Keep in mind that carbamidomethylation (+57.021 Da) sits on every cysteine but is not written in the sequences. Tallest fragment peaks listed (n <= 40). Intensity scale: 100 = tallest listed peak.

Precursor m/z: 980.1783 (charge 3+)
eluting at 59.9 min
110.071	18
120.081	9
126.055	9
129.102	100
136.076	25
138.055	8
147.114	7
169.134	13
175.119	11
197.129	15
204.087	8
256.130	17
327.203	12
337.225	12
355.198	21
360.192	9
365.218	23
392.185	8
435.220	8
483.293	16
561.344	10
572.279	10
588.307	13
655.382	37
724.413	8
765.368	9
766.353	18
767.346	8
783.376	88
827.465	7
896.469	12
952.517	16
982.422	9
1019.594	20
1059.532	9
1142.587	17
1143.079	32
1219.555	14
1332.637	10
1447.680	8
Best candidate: TAKPSAVPPGLPVYLDLCYIPNHSNSK
Confidence in the match: 90%
Lower-ranked matches: none
Mods: only the fixed ones
Chemical formula: C133H208N34O39S
Explained intensity: 81%
Backbone bonds with an ion: 11 of 26
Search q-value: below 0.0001
Protein match: Microtubule associated protein 1B (MAP1B, A0A5F9DI35)
Observed mass: 2937.513 Da
Order taken from the database: T1-V7, P8-L11, P12-L15, P21-N22, S24-S26
Fragment matches:
110.071	18 imm H
120.081	9 unassigned
126.055	9 unassigned
129.102	100 y1-H2O
136.076	25 imm Y
138.055	8 unassigned
147.114	7 y1
169.134	13 internal VP-CO
175.119	11 unassigned
197.129	15 internal VP
204.087	8 unassigned
256.130	17 internal PSA
327.203	12 unassigned
337.225	12 unassigned
355.198	21 internal PSAV
360.192	9 internal PVY
365.218	23 internal AVPP
392.185	8 y7^2
435.220	8 y4
483.293	16 unassigned
561.344	10 internal PPGLPV
572.279	10 y5
588.307	13 internal PVYLD
655.382	37 b7
724.413	8 unassigned
765.368	9 y7-H2O
766.353	18 y7-NH3
767.346	8 unassigned
783.376	88 y7
827.465	7 unassigned
896.469	12 y8
952.517	16 unassigned
982.422	9 unassigned
1019.594	20 b11
1059.532	9 y9
1142.587	17 y20^2
1143.079	32 y20^2 isotope
1219.555	14 y10
1332.637	10 y11
1447.680	8 y12

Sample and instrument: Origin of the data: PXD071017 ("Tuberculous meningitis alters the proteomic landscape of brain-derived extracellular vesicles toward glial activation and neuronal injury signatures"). Organism: Oryctolagus cuniculus. The sample: material: brain-derived extracellular vesicles. Proteins were cut into peptides with trypsin. Acquisition instrument: Orbitrap Exploris 240.